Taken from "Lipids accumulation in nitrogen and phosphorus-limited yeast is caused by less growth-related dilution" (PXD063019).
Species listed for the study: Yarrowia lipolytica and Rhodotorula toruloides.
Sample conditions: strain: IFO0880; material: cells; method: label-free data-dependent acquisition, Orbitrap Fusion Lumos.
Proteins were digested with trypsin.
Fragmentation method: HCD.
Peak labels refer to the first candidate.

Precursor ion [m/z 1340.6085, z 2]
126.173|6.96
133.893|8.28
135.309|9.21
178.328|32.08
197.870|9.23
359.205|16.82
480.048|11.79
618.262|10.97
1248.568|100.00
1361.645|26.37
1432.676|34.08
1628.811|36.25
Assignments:
ion	m/z
y3	359.205
y12	1248.568
y13	1361.645
b15	1432.676
y16	1628.811
Candidates:
#1 DSMASSSTGLDPVALPYGSQNGADSPR	60%
#2 something unlisted	40%